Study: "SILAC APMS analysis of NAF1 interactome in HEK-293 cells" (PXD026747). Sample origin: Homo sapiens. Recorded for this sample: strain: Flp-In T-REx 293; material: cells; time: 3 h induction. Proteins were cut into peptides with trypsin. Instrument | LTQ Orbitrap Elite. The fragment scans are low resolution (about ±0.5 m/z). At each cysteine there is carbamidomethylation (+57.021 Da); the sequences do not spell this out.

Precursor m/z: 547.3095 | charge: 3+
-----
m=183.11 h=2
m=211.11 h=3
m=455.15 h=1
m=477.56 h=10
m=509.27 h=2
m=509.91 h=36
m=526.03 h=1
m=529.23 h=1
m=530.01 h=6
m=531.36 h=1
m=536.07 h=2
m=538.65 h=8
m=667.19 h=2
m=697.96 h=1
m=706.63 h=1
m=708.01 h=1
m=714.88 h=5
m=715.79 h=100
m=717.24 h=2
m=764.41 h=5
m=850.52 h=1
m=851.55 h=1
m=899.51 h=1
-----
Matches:
#1 LPPGFSASSTVEK[Label:2H(4)]PSK[Label:2H(4)], 0.45
Precursor neutral mass: 1638.907 Da
Ions assigned:
ion	m/z
b2	211.11
y14^3 or y9-NH3^2	477.56
y15^3	509.91
y13^2	667.19
y14^2	715.79
y15^2	764.41